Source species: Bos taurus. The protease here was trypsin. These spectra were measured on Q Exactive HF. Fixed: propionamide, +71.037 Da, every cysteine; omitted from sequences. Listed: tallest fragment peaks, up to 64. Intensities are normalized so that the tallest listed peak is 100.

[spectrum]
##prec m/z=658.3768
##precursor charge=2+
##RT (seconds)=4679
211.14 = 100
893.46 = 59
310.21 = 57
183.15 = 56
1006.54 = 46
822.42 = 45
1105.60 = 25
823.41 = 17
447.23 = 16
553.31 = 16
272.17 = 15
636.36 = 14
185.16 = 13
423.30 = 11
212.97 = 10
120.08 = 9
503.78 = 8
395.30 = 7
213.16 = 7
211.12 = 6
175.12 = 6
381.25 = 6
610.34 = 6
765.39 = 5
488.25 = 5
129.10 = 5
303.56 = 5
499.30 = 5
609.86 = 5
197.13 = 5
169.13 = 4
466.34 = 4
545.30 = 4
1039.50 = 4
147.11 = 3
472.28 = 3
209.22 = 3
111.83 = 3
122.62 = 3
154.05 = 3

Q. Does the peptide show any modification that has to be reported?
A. No modifications to list.

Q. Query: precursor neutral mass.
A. 1314.739 Da, obtained as 2 × (m/z − 1.00728).

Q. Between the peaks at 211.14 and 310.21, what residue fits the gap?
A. With a residue mass of 99.07, valine (V) matches the gap of 99.07.

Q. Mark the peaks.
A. b2 (211.14); y8 (893.46); b3 (310.21); a2 (183.15); y9 (1006.54); y7 (822.42); y10 (1105.60); y8^2 (447.23); y10^2 (553.31); y2 (272.17); y5 (636.36); internal LV-CO (185.16); b4 (423.30); y9^2 (503.78); a4 (395.30); internal LV (213.16); y1 (175.12); y6 (765.39); y4 (499.30); y11^2 (609.86)

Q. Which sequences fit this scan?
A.
1) PLVIAGEHNIPR (prob. 99%)

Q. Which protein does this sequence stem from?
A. Gamma-glutamylaminecyclotransferase (GGACT, Q0VFX9), residues 66 to 77.

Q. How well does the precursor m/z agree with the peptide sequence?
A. We calculate m/z 658.3777, so the error is -1.3 ppm.

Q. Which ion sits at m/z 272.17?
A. The ion observed at m/z 272.17 is y2. It represents the last 2 residues (PR), charge 1+.

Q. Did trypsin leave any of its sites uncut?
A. No missed sites.